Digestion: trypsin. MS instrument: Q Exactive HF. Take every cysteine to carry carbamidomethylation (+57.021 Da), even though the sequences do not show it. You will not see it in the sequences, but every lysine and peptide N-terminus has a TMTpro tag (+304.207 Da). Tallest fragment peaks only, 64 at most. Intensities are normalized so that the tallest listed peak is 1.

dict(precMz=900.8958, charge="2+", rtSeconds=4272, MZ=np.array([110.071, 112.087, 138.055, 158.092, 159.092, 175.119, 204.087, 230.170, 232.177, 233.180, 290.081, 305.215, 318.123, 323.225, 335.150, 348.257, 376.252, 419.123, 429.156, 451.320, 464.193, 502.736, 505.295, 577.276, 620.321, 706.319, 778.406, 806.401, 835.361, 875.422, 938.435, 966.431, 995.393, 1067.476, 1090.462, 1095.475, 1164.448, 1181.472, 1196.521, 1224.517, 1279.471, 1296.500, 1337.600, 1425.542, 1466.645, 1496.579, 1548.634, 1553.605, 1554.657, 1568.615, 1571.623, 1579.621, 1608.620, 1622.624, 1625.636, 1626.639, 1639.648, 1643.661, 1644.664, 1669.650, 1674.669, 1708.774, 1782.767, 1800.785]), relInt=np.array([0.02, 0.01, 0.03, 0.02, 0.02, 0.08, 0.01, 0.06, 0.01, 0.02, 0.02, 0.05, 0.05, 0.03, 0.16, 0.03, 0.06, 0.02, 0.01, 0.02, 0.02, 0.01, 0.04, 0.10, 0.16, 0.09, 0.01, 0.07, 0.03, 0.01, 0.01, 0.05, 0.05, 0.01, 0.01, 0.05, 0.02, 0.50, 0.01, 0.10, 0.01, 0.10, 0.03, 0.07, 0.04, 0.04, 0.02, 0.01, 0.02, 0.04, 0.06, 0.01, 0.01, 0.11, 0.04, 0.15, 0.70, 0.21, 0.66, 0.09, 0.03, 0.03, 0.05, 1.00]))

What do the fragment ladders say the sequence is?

Precursor: m/z 900.8958; charge: 2+; neutral mass: 1799.777 Da.

y ladder from the C-terminus, baseline water + proton = 19.018:
y1 175.119: +156.101 = R
y2 335.150: +160.031 = C(+57.02)
y3 464.193: +129.043 = E
y4 577.276: +113.083 = L/I
y5 706.319: +129.043 = E
y6 835.361: +129.042 = E
y7 995.393: +160.032 = C(+57.02)
y8 1181.472: +186.079 = W
y9 1296.500: +115.028 = D
y10 1425.542: +129.042 = E
Step from the final y ion to the whole peptide (MH+): 375.24 = A with the terminal +304.21

Start at 1.007 (a proton) and follow the b series from the N-terminus:
b1 376.252: +375.245 = A with the terminal +304.21
b2 505.295: +129.043 = E
b3 620.321: +115.026 = D
b4 806.401: +186.080 = W
b5 966.431: +160.030 = C(+57.02)
b6 1095.475: +129.044 = E
b7 1224.517: +129.042 = E
b8 1337.600: +113.083 = L/I
b9 1466.645: +129.045 = E
From the last b ion to the whole peptide (MH+ - H2O): 316.13 = a gap consistent with C(+57.02) + R

The sequence assigned to this spectrum is AEDWCEELECR, and its computed mass is 1799.778 Da. The masses do not tell L from I, so that choice is not read from the ladders.

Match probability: 99%
Fragment assignments:
- y1, 175.119
- y2, 335.150
- y3, 464.193
- y4, 577.276
- y5, 706.319
- y6, 835.361
- y7, 995.393
- y8, 1181.472
- y9, 1296.500
- y10, 1425.542
- b1, 376.252
- b2, 505.295
- b3, 620.321
- b4, 806.401
- b5, 966.431
- b6, 1095.475
- b7, 1224.517
- b8, 1337.600
- b9, 1466.645
- y1-NH3, 158.092
- y2-NH3, 318.123
- y8-NH3, 1164.448
- y9-NH3, 1279.471
- a1, 348.257
- a4, 778.406
- a5, 938.435
- a6, 1067.476
- a7, 1196.521
- precursor, 1800.785
- internal CEE, 419.123
- imm. R-NH3, 112.087
- imm. W, 159.092
- tag ion, 305.215